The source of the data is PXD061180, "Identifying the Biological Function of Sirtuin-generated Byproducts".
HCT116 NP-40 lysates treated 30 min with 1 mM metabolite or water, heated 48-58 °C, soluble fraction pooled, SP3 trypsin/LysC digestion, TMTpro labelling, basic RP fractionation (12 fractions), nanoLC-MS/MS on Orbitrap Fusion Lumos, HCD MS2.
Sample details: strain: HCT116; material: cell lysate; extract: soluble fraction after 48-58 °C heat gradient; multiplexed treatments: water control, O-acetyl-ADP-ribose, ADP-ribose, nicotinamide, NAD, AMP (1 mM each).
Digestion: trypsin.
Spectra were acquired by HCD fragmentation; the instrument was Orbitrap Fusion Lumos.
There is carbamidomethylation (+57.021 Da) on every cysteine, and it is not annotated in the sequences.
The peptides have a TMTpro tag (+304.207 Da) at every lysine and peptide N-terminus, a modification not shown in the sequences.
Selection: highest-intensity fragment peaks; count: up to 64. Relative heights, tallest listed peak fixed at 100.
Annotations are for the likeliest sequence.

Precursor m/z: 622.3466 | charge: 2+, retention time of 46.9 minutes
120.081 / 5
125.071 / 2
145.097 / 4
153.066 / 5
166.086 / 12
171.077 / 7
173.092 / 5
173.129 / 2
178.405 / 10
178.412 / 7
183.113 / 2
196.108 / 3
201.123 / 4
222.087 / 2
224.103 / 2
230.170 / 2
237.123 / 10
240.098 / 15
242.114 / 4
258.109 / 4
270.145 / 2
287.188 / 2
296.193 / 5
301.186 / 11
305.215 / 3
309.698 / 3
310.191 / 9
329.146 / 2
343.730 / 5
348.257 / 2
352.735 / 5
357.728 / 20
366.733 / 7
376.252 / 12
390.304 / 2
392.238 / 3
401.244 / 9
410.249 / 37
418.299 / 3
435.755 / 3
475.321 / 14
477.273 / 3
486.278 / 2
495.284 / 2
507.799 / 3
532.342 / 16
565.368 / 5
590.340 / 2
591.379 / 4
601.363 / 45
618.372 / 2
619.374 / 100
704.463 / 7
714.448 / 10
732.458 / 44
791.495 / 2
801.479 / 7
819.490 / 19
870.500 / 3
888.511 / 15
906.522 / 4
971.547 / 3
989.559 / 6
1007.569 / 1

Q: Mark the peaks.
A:
| m/z | ion |
|---|---|
| 166.086 | y1+ |
| 237.123 | y2+ |
| 376.252 | b1+ |
| 475.321 | b2+ |
| 532.342 | b3+ |
| 619.374 | b4+ |
| 732.458 | b5+ |
| 819.490 | b6+ |
| 906.522 | b7+ |
| 1007.569 | b8+ |
| 601.363 | b4-H2O+ |
| 714.448 | b5-H2O+ |
| 801.479 | b6-H2O+ |
| 888.511 | b7-H2O+ |
| 989.559 | b8-H2O+ |
| 348.257 | a1+ |
| 591.379 | a4+ |
| 704.463 | a5+ |
| 791.495 | a6+ |
| 145.097 | TA-CO internal |
| 173.092 | TA internal |
| 173.129 | SI-CO internal |
| 183.113 | SI-H2O internal |
| 201.123 | SI internal |
| 120.081 | imm. F |
| 305.215 | cleaved tag |

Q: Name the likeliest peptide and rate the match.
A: AVGSISSTAF
Reliability: almost certain, 99%

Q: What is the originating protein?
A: Clustered mitochondria protein homolog (CLUH, O75153), residues 704 to 713.

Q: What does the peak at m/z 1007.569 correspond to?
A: The m/z 1007.569 peak is b8+, meaning the first 8 residues (AVGSISST), charge 1+.

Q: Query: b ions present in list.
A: b1, b2, b3, b4, b5, b6, b7 and b8.

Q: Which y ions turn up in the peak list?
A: y1 and y2.